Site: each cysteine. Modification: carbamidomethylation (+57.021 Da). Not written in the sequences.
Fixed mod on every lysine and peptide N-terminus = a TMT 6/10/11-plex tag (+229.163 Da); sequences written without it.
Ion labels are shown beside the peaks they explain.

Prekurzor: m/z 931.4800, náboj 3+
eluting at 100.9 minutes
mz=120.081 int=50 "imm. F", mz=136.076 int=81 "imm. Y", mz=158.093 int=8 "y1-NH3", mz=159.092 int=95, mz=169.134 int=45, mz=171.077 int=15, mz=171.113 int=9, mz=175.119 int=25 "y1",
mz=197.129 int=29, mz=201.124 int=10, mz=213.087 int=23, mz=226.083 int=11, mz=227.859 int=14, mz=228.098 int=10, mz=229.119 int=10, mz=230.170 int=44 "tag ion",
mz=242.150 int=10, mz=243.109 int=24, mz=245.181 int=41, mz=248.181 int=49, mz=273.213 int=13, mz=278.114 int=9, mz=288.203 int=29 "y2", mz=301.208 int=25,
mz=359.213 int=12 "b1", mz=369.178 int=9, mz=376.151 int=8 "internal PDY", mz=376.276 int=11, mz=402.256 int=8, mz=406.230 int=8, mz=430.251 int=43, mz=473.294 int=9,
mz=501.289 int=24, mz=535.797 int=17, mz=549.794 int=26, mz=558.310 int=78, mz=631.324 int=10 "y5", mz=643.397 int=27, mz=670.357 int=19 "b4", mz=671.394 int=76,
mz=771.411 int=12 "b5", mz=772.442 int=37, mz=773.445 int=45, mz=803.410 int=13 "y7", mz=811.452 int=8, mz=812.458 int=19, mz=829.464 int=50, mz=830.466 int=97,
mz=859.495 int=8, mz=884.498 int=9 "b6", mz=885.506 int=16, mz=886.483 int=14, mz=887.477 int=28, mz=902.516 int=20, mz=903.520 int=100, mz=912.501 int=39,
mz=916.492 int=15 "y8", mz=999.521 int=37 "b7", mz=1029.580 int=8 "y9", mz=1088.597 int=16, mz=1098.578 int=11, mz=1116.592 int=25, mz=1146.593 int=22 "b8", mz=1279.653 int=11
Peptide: EPVDTIDFPDYLEIIATPMDLR - 99%
Chemical formula: C124[13C]4H199N26[15N]O40S | Precursor error: -0.4 ppm | Cleavages seen: 12 of 21 | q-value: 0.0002 | Protein match: BRWD3 (BRWD3, Q9VC96) | Residues: 1398-1419 | Species: Drosophila melanogaster | Measured neutral mass: 2791.418 Da | Residues the ladder does not order: P2-D4, P9-E13, A16-T17, P18-D20

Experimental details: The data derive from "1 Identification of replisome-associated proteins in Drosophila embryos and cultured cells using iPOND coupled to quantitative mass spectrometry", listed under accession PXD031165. The sample is from Drosophila melanogaster. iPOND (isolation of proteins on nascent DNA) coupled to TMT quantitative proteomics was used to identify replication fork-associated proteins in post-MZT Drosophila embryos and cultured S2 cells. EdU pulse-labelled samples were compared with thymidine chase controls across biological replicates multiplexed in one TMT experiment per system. The digesting enzyme was trypsin. These are HCD spectra.